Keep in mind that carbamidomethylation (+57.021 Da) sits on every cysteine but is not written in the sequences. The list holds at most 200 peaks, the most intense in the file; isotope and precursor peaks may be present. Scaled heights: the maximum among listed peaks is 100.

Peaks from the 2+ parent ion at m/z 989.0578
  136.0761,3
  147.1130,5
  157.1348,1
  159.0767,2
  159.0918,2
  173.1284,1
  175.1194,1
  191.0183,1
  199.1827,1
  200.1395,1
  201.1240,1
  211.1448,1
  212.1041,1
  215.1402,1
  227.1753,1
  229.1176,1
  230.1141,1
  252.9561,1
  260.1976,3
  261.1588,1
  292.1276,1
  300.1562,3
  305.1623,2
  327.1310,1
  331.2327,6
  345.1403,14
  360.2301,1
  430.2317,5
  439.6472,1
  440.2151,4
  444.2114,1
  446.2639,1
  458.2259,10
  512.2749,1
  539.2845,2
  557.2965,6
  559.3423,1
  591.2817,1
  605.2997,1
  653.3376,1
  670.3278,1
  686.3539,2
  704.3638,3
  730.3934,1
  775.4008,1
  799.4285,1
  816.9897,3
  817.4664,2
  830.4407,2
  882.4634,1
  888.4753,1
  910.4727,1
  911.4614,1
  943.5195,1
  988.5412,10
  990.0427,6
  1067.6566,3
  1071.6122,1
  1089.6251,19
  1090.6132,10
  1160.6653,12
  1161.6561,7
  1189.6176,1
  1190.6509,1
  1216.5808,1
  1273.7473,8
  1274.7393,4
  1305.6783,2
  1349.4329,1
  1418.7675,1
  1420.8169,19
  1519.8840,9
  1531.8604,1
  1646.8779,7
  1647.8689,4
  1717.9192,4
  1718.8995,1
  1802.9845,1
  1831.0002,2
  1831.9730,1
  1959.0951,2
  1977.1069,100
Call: no confident match
Precursor neutral mass: 1976.101 Da

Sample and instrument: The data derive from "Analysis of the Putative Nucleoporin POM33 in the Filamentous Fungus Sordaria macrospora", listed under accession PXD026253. The biological source of the sample is Sordaria macrospora. Sample conditions: material: mycelium; medium: biomalt maize medium (BMM), liquid; time: 3 days growth; extract: anti-TagRFP-T pulldown, in-gel tryptic digest. Enzyme: trypsin. The instrument used was Q Exactive HF. Note that fragments of known charge are reported as if singly charged.